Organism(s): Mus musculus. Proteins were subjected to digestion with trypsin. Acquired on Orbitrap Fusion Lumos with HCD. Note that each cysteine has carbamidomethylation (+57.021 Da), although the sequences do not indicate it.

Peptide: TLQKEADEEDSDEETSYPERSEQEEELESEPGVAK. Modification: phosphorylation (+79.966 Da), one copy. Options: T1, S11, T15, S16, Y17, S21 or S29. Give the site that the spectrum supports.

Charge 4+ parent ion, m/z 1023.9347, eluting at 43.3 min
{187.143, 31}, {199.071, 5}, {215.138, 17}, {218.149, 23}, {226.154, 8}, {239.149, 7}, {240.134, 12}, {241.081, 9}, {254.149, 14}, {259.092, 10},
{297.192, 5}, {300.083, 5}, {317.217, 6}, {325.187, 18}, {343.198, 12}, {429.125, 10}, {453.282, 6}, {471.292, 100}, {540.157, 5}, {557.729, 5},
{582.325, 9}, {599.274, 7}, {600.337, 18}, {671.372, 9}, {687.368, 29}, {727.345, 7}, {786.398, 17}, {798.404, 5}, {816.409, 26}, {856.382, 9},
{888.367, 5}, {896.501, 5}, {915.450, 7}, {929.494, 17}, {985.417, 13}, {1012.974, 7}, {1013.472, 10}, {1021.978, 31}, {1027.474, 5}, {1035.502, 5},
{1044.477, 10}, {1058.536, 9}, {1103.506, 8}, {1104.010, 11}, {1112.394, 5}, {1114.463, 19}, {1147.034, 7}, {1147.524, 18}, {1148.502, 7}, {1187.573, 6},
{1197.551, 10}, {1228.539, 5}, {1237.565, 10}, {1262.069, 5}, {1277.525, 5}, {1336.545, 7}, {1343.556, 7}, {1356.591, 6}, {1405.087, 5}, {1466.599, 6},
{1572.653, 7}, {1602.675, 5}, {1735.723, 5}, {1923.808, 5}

y21++ at 1197.551 and y22++ at 1262.069 will fit S11 but will not fit T15. What is seen for y20++ at 1147.034, y21++ at 1197.551 and y22++ at 1262.069 fits S11 and does not fit S16. S11, not Y17, is consistent with y19++ at 1103.506, y20++ at 1147.034 and y21++ at 1197.551. The peptide is TLQKEADEEDS[Phospho]DEETSYPERSEQEEELESEPGVAK, with the modification on S11.

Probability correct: 99%
Annotated peaks:
m/z 187.14: a2+
m/z 215.14: b2+
m/z 218.15: y2+
m/z 241.08: internal EE-H2O
m/z 254.15: internal PGV
m/z 259.09: internal EE
m/z 317.22: y3+
m/z 325.19: b3-H2O+
m/z 343.20: b3+
m/z 453.28: b4-H2O+
m/z 471.29: b4+
m/z 582.33: b5-H2O+
m/z 599.27: internal PERSE
m/z 600.34: b5+
m/z 671.37: b6+
m/z 687.37: y7+
m/z 786.40: b7+
m/z 798.40: y8-H2O+
m/z 816.41: y8+
m/z 915.45: b8+
m/z 929.49: y9+
m/z 1012.97: y18-H2O++
m/z 1013.47: y18-NH3++
m/z 1021.98: y18++
m/z 1044.48: b9+
m/z 1058.54: y10+
m/z 1103.51: y19++
m/z 1104.01: y19++ isotope
m/z 1147.03: y20++
m/z 1187.57: y11+
m/z 1197.55: y21++
m/z 1228.54: b11-H3PO4+
m/z 1262.07: y22++
m/z 1343.56: b12-H3PO4+